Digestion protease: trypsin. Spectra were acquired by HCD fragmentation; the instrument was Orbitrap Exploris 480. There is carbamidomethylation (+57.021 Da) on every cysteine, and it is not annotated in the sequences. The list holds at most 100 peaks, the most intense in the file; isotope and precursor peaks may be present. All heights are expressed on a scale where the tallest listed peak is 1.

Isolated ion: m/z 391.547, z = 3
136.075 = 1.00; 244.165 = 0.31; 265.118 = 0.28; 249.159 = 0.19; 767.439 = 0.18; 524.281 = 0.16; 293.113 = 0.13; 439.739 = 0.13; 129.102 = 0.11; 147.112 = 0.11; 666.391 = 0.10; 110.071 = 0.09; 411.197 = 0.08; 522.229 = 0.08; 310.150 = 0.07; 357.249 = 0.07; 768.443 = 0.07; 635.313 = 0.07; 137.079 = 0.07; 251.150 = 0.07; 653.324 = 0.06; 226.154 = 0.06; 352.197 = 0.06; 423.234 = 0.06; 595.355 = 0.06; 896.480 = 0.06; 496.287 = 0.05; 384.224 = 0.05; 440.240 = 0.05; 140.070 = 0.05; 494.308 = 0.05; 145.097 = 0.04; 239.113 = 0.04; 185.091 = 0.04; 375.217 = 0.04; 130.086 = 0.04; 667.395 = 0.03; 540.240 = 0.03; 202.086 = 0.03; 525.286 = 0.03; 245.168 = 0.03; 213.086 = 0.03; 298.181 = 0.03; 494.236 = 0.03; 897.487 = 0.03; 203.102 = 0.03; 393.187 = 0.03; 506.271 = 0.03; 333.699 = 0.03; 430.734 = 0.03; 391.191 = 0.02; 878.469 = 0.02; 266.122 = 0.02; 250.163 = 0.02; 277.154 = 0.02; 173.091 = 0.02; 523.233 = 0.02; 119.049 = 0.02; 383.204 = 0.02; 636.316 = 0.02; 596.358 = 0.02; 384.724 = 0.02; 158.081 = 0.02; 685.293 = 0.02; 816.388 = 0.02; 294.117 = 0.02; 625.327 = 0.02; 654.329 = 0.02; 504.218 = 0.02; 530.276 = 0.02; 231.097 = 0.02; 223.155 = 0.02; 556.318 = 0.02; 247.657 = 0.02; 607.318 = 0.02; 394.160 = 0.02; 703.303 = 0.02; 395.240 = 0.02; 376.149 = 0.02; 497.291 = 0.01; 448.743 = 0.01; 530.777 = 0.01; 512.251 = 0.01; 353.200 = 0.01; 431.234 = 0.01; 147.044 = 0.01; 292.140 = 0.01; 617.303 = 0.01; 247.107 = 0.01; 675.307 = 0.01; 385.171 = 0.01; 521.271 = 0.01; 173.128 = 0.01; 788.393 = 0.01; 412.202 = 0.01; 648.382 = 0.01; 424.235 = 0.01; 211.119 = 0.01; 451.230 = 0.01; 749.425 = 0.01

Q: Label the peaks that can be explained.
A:
| m/z | ion |
|---|---|
| 110.071 | imm H |
| 129.102 | y1-H2O |
| 130.086 | y1-NH3 |
| 136.075 | imm Y |
| 137.079 | imm Y isotope |
| 145.097 | int TA-CO |
| 147.112 | y1 |
| 173.091 | int TA |
| 203.102 | int Q[+0.9840]T-CO |
| 211.119 | int TH-CO |
| 213.086 | int Q[+0.9840]T-H2O |
| 223.155 | int HL-CO |
| 226.154 | y2-H2O |
| 231.097 | int Q[+0.9840]T |
| 239.113 | int TH |
| 244.165 | y2 |
| 245.168 | y2 isotope |
| 247.657 | y4++ |
| 249.159 | a2 |
| 250.163 | a2 isotope |
| 251.150 | int HL |
| 265.118 | int YQ[+0.9840]-CO |
| 266.122 | int YQ[+0.9840]-CO isotope |
| 277.154 | b2 |
| 292.140 | int ATH-H2O |
| 293.113 | int YQ[+0.9840] |
| 294.117 | int YQ[+0.9840] isotope |
| 298.181 | y5++ |
| 310.150 | int ATH |
| 333.699 | y6++ |
| 352.197 | int THL |
| 353.200 | int THL isotope |
| 357.249 | y3 |
| 375.217 | y7-H2O++ |
| 376.149 | int YQ[+0.9840]T-H2O |
| 384.224 | y7++ |
| 384.724 | y7++ isotope |
| 394.160 | int YQ[+0.9840]T |
| 411.197 | int TATH |
| 412.202 | int TATH isotope |
| 423.234 | int ATHL |
| 424.235 | int ATHL isotope |
| 439.739 | y8-H2O++ |
| 440.240 | y8-H2O++ isotope |
| 448.743 | y8++ |
| 494.308 | y4 |
| 521.271 | y9-H2O++ |
| 530.276 | y9++ |
| 530.777 | y9++ isotope |
| 595.355 | y5 |
| 596.358 | y5 isotope |
| 648.382 | y6-H2O |
| 666.391 | y6 |
| 667.395 | y6 isotope |
| 749.425 | y7-H2O |
| 767.439 | y7 |
| 768.443 | y7 isotope |
| 788.393 | a7 |
| 816.388 | b7 |
| 878.469 | y8-H2O |
| 896.480 | y8 |
| 897.487 | y8 isotope |

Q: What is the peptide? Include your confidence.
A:
* IYQ[+0.9840]TATHLPK, 99%

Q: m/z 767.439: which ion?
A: m/z 767.439 is assigned as y7, that is, the last 7 residues (TATHLPK), charge 1+.

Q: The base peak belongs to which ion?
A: m/z 136.075 = imm Y; the immonium ion of tyrosine.

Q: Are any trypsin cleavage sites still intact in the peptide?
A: None present.